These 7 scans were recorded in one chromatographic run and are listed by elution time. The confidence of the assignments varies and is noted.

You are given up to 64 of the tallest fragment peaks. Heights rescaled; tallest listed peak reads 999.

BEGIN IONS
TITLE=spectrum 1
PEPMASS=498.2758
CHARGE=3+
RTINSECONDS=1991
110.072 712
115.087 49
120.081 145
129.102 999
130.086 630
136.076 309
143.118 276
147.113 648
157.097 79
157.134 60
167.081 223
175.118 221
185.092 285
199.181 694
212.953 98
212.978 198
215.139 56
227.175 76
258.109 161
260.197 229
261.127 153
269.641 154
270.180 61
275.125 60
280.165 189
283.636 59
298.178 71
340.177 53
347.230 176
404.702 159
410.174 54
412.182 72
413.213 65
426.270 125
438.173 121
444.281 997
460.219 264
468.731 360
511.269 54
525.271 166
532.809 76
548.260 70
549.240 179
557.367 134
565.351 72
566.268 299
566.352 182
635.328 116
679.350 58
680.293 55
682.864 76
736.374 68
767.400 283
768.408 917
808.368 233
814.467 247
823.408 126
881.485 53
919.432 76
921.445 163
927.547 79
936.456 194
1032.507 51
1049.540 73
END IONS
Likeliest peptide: none found

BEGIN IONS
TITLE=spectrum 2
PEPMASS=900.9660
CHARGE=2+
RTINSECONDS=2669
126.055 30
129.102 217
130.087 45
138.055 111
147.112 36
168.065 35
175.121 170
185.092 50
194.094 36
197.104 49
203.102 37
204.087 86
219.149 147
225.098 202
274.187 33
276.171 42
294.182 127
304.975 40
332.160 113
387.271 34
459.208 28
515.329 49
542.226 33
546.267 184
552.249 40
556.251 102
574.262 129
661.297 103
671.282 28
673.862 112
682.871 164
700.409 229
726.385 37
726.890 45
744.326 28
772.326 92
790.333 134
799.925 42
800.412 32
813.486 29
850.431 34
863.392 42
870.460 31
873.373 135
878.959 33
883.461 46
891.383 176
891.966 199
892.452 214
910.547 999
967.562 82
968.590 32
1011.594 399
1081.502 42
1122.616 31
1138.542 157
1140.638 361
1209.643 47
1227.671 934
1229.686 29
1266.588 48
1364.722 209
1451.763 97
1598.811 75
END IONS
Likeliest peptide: unknown

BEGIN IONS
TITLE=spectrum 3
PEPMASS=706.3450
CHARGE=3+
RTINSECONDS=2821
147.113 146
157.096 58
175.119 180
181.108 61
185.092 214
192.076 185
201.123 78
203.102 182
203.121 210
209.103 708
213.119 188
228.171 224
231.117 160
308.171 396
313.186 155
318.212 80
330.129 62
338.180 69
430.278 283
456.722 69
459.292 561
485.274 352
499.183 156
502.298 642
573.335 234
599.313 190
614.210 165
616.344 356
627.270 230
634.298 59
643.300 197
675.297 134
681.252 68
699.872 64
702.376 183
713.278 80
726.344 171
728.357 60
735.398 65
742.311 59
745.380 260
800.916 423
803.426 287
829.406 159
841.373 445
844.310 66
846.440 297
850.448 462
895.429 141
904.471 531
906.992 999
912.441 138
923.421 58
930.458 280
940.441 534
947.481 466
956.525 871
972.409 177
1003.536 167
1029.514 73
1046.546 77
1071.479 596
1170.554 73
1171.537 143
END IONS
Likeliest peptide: VKYGYDDVMVTTENPSK[Carbamyl]K
ID confidence: 90%
Calculated mass: 2116.0147 Da | Share of listed intensity explained: 38% | Cleavages seen: 12 of 17
Ions assigned: 147.113 -> y1 | 228.171 -> b2 | 318.212 -> y2 | 330.129 -> DDV internal | 485.274 -> y4-NH3 | 499.183 -> YGYD internal | 502.298 -> y4 | 599.313 -> y5-NH3 | 616.344 -> y5 | 726.344 -> b6 | 728.357 -> y6-NH3 | 745.380 -> y6 | 829.406 -> y7-NH3 | 841.373 -> b7 | 846.440 -> y7 | 912.441 -> a8 | 923.421 -> b8-NH3 | 930.458 -> y8-NH3 | 940.441 -> b8 | 947.481 -> y8 | 1029.514 -> y9-NH3 | 1046.546 -> y9 | 1071.479 -> b9 | 1170.554 -> b10

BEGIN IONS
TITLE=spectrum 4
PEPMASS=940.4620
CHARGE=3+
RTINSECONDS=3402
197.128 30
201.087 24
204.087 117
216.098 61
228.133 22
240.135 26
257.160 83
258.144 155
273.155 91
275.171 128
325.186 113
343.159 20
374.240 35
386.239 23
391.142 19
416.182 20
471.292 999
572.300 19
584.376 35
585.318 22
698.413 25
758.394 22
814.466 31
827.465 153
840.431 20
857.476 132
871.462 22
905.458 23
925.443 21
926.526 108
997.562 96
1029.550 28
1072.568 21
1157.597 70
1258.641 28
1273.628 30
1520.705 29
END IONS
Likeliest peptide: TK[Carbamyl]LDKEVSQAESSDTC[Carbamidomethyl]AVENIPVQK
ID confidence: 85%
Calculated mass: 2818.3655 Da | Share of listed intensity explained: 87% | Cleavages seen: 16 of 24
Ions assigned: 197.128 -> PV internal | 201.087 -> AE internal | 216.098 -> SQ internal | 228.133 -> NI internal | 257.160 -> y2-H2O | 258.144 -> y2-NH3 | 273.155 -> b2 | 275.171 -> y2 | 325.186 -> NIP internal | 343.159 -> VEN internal | 374.240 -> y3 | 386.239 -> b3 | 391.142 -> SSDT internal | 471.292 -> y4 | 572.300 -> b10^2 | 584.376 -> y5 | 698.413 -> y6 | 758.394 -> b6 | 827.465 -> y7 | 857.476 -> b7 | 926.526 -> y8 | 997.562 -> y9 | 1072.568 -> b9 | 1157.597 -> y10 | 1258.641 -> y11

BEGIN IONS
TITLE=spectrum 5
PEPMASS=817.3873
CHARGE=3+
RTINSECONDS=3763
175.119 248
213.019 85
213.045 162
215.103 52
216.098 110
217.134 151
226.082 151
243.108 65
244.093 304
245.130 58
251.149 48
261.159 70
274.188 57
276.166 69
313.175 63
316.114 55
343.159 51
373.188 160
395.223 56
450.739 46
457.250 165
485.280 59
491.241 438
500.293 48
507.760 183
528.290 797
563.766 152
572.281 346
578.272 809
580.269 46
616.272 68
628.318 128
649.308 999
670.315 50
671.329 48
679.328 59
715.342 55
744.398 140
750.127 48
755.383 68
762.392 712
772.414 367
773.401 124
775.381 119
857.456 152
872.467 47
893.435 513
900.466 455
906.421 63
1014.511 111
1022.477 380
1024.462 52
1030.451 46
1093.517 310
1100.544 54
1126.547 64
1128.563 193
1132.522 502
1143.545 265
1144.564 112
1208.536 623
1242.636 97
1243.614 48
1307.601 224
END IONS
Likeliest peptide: RK[Carbamyl]EAPFQNEVDAEMLASGC[Carbamidomethyl]VR
ID confidence: 85%
Calculated mass: 2449.1478 Da | Share of listed intensity explained: 79% | Cleavages seen: 17 of 20
Ions assigned: 175.119 -> y1 | 215.103 -> VD internal | 216.098 -> ASG internal | 217.134 -> PF-CO internal | 226.082 -> NE-H2O internal | 243.108 -> QN internal | 244.093 -> NE internal | 245.130 -> PF internal | 274.188 -> y2 | 313.175 -> b5^2 | 316.114 -> DAE internal | 343.159 -> NEV internal | 373.188 -> y7-NH3^2 | 450.739 -> b7^2 | 457.250 -> b3 | 491.241 -> y4 | 500.293 -> a4 | 507.760 -> b8^2 | 528.290 -> b4 | 563.766 -> b9-NH3^2 | 572.281 -> b9^2 | 578.272 -> y5 | 616.272 -> PFQNE internal | 649.308 -> y6 | 679.328 -> b11^2 | 715.342 -> PFQNEV internal | 755.383 -> b6-NH3 | 762.392 -> y7 | 772.414 -> b6 | 893.435 -> y8 | 900.466 -> b7 | 1014.511 -> b8 | 1022.477 -> y9 | 1093.517 -> y10 | 1143.545 -> b9 | 1208.536 -> y11 | 1242.636 -> b10 | 1307.601 -> y12

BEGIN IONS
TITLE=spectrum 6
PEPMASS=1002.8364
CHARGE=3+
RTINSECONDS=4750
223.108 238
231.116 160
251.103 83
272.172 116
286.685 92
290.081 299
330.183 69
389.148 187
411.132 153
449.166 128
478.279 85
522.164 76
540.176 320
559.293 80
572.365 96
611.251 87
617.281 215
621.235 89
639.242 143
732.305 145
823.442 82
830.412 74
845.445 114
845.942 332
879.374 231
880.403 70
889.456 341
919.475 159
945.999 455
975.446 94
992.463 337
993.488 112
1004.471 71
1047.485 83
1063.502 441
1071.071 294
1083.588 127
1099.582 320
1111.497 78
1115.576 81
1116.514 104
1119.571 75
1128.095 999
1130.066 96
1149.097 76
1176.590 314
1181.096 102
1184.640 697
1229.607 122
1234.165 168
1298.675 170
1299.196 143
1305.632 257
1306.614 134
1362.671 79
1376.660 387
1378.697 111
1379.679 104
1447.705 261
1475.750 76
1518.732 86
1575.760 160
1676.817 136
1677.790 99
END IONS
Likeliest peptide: SYC[Carbamidomethyl]EVLGGHLLSPVFQSM[Oxidation]AAAAEGALRR
ID confidence: 40%
Ions assigned: 223.108 -> a2 | 251.103 -> b2 | 286.685 -> y5^2 | 290.081 -> C[Carbamidomethyl]E internal | 389.148 -> C[Carbamidomethyl]EV internal | 411.132 -> b3 | 522.164 -> b4-H2O | 540.176 -> b4 | 572.365 -> y5 | 611.251 -> a5 | 621.235 -> b5-H2O | 639.242 -> b5 | 830.412 -> b15^2 | 845.942 -> y16^2 | 889.456 -> y17^2 | 919.475 -> y26^3 | 945.999 -> y18^2 | 1071.071 -> y20^2 | 1099.582 -> y21^2 | 1115.576 -> y11-NH3 | 1116.514 -> b10 | 1119.571 -> y22-NH3^2 | 1128.095 -> y22^2 | 1184.640 -> y23^2 | 1229.607 -> b11 | 1234.165 -> y24^2 | 1298.675 -> y25^2 | 1378.697 -> y26^2

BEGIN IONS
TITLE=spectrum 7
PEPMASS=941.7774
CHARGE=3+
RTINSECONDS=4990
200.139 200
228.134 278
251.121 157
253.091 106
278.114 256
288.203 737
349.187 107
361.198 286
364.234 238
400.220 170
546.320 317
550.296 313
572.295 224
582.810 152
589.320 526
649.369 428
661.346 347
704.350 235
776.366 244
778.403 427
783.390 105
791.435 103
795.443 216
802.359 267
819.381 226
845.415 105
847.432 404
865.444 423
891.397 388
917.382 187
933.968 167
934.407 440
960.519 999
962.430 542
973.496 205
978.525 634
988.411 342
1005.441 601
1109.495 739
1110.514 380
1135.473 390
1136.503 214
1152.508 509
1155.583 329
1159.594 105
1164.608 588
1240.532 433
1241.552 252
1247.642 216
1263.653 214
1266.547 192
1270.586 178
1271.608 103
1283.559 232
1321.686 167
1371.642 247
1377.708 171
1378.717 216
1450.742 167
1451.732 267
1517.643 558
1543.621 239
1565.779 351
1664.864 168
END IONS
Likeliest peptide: ILHDAVESLWVGGYMFADDDGK[Carbamyl]WR
ID confidence: 90%
Calculated mass: 2822.3122 Da | Share of listed intensity explained: 52% | Cleavages seen: 17 of 23
Ions assigned: 253.091 -> HD internal | 278.114 -> GGY internal | 361.198 -> y2 | 364.234 -> b3 | 550.296 -> b5 | 572.295 -> y4-NH3 | 582.810 -> b10^2 | 589.320 -> y4 | 649.369 -> b6 | 704.350 -> y5 | 778.403 -> b7 | 802.359 -> y6-NH3 | 819.381 -> y6 | 847.432 -> b8-H2O | 865.444 -> b8 | 917.382 -> y7-NH3 | 934.407 -> y7 | 960.519 -> b9-H2O | 978.525 -> b9 | 988.411 -> y8-NH3 | 1005.441 -> y8 | 1135.473 -> y9-NH3 | 1152.508 -> y9 | 1164.608 -> b10 | 1263.653 -> b11 | 1283.559 -> y10 | 1377.708 -> b13 | 1378.717 -> b13 iso1 | 1543.621 -> y13-NH3

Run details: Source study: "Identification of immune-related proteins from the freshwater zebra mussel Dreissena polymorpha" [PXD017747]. The biological source of the sample is Dreissena polymorpha. Digestion of the proteins employed trypsin. The mass spectrometer was Q Exactive HF.